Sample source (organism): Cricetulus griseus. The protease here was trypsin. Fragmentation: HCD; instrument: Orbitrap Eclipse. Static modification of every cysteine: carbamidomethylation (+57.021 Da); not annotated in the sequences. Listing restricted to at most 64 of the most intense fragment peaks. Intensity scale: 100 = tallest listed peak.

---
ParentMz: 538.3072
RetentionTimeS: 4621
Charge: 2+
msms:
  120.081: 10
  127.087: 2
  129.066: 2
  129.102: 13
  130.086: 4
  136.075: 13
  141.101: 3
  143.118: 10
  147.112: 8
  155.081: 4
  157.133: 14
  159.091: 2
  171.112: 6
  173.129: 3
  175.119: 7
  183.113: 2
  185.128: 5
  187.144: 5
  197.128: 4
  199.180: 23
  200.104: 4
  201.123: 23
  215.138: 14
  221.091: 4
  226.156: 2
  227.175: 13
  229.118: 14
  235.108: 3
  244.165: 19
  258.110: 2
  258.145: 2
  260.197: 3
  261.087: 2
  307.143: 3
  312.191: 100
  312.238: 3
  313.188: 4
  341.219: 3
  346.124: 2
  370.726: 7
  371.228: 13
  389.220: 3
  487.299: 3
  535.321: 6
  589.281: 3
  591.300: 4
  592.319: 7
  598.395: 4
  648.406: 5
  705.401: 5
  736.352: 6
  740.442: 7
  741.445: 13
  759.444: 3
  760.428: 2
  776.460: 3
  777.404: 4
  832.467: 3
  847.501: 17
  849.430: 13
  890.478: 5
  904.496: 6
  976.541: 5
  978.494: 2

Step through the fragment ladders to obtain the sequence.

The precursor's neutral mass is 1074.600 Da, given m/z 538.3072 and charge 2+.

Start at 19.018 (water plus a proton) and follow the y series from the C-terminus:
y1 147.112: +128.094 = K
y2 260.197: +113.085 = L/I
y4 535.321: +275.124 = a gap that may be F + Q, or K + M(+15.99) (this step gives no order)
y5 648.406: +113.085 = L/I
y6 776.460: +128.054 = Q
y7 847.501: +71.041 = A
y8 976.541: +129.040 = E
Remainder from the last y ion to MH+: 99.07 = V

Result: VEAQL[275.124 Da]LK, incomplete where a mass is shown. Any L could be I.

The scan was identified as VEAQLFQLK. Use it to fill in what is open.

- FQ: calculated 275.127, observed 275.124
The whole peptide comes to 1074.607 Da, against 1074.600 measured.

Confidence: 99%
Fragment ions:
mz,ion
201.123,a2
847.501,y7
229.118,b2
129.102,y1-H2O
371.228,y3-NH3
120.081,F immonium
147.112,y1
535.321,y4
648.406,y5
976.541,y8
313.188,internal AQL
130.086,y1-NH3
389.220,internal QLF
759.444,y6-NH3
260.197,y2
776.460,y6